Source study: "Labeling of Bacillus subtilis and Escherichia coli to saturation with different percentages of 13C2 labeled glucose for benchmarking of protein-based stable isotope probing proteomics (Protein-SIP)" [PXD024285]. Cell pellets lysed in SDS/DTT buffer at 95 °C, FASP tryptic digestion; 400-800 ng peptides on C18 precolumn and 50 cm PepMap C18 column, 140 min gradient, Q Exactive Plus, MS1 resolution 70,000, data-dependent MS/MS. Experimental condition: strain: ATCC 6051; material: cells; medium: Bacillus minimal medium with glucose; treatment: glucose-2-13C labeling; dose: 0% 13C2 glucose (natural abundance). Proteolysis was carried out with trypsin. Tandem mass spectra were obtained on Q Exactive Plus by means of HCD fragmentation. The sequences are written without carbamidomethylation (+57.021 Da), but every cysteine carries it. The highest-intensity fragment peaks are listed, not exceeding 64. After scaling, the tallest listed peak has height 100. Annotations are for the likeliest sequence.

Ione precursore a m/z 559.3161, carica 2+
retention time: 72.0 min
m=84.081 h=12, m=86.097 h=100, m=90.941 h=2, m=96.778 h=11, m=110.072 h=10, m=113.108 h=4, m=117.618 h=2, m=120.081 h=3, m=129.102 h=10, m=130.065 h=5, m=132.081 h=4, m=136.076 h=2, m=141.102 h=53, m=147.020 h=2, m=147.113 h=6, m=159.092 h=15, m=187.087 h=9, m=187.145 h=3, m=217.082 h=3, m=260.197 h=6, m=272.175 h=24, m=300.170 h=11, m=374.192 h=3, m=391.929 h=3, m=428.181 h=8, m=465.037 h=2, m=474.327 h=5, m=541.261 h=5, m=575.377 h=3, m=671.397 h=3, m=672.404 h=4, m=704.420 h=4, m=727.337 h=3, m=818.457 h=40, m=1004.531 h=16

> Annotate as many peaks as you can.
| m/z | ion |
|---|---|
| 147.11 | y1 +K |
| 260.20 | y2 +L |
| 474.33 | y4 +TI |
| 575.38 | y5 +T |
| 704.42 | y6 +E |
| 818.46 | y7 +N |
| 1004.53 | y8 +W |
| 300.17 | b2 +IW |
| 129.10 | y1-H2O |
| 727.34 | b6-H2O |
| 272.18 | a2 |
| 84.08 | imm(K-NH3) |
| 86.10 | imm(L/I) |
| 159.09 | imm(W) |

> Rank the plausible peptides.
IWNETTILK
Estimated confidence: 99%